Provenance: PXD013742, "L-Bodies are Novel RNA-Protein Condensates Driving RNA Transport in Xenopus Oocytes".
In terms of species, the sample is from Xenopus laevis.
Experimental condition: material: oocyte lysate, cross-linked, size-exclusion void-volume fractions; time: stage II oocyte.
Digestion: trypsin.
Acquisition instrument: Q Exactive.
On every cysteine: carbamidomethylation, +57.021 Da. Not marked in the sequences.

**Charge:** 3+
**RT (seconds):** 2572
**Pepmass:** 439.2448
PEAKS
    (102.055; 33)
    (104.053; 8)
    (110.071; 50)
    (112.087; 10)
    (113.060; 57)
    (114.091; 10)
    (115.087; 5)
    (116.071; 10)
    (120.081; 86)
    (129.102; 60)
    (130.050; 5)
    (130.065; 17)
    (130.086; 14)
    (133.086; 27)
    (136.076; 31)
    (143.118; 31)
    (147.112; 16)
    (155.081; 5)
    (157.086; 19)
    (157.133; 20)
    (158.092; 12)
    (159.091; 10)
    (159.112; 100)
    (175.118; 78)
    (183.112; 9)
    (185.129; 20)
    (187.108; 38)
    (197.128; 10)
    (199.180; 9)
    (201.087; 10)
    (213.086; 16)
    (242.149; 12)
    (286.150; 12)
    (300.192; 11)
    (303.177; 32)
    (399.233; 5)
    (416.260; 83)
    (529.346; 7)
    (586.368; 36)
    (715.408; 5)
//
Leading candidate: SVLAETEGILQR (confidence 99%)
PTMs: none
Elemental formula: C56H98N16O20
Calculated monoisotopic mass: 1314.7143 Da
Precursor mass error: -1.3 ppm
Intensity explained: 51%
Precursor neutral mass: 1314.713 Da
Order not fixed by the main ion series: S1-V2, A4-T6
Peak labels:
175.12 y1
303.18 y2
416.26 y3
529.35 y4
586.37 y5
715.41 y6
187.11 b2
300.19 b3
158.09 y1-NH3
286.15 y2-NH3
399.23 y3-NH3
159.11 a2
157.13 int. LA-CO
185.13 int. LA
201.09 int. AE
242.15 int. LQ
102.06 immonium E
112.09 immonium R-NH3